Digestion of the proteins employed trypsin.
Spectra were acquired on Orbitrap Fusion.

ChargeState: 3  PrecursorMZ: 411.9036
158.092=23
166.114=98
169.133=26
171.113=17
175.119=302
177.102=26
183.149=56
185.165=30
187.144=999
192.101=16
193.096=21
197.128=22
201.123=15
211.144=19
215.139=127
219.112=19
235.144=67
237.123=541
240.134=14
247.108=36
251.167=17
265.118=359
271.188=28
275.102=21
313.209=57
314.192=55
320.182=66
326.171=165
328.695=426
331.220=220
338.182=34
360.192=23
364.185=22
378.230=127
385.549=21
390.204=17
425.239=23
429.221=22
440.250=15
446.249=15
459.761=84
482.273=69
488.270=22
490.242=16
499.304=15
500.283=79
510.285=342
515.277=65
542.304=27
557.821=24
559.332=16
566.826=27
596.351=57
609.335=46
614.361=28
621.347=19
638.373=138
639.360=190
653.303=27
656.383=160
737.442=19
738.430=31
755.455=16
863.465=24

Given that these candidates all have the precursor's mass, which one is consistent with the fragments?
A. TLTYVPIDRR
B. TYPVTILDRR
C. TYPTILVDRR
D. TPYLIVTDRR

TLTYVPIDRR, choice A.

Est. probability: 99%
Peak labels: y1-NH3+ (158.092), y2++ (166.114), y1+ (175.119), internal PI-CO (183.149), a2+ (187.144), b2-H2O+ (197.128), internal PI (211.144), b2+ (215.139), internal TY-CO (237.123), internal TY-H2O (247.108), internal TY (265.118), y2-H2O+ (313.209), y2-NH3+ (314.192), y5-NH3++ (320.182), internal PID (326.171), y5++ (328.695), y2+ (331.220), internal YVP (360.192), internal TYV (364.185), y6++ (378.230), internal VPID (425.239), y3-NH3+ (429.221), y3+ (446.249), y7++ (459.761), internal PIDR (482.273), y8++ (510.285), y4-NH3+ (542.304), y9-H2O++ (557.821), y4+ (559.332), y9++ (566.826), y5-H2O+ (638.373), y5-NH3+ (639.360), y5+ (656.383), y6-H2O+ (737.442), y6-NH3+ (738.430), y6+ (755.455)